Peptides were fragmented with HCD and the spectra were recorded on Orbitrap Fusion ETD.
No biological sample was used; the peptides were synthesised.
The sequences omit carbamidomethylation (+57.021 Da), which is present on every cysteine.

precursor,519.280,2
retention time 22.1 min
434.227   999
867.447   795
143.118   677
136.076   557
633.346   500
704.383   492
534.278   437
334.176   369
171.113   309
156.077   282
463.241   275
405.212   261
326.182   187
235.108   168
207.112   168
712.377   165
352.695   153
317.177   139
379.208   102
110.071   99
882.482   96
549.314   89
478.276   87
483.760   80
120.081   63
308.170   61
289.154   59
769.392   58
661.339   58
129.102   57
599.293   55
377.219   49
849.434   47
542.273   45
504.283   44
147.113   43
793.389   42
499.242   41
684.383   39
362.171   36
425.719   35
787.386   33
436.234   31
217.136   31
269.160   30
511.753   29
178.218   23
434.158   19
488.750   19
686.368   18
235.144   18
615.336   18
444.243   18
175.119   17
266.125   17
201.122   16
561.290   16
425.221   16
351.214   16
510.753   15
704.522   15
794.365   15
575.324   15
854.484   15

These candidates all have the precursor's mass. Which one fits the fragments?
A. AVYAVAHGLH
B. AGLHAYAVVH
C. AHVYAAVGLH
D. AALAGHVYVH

A - AVYAVAHGLH. A count of matched b and y ions gives 20 for A, 4 for B, 9 for C and 3 for D.

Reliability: 0.99
Ions assigned: immonium H 110.07, immonium Y 136.08, a2 143.12, y1 156.08, b2 171.11, internal YA-CO 207.11, internal YA 235.11, internal AHG 266.13, y2 269.16, y3-H2O 308.17, y6(2+) 317.18, y3 326.18, b3 334.18, y7(2+) 352.70, a4 377.22, internal AVAH 379.21, b4 405.21, y8(2+) 434.23, y4 463.24, y9(2+) 483.76, b5 504.28, y5 534.28, b6 575.32, y6 633.35, a7 684.38, y7 704.38, b7 712.38, b8 769.39, a9 854.48, y8 867.45, b9 882.48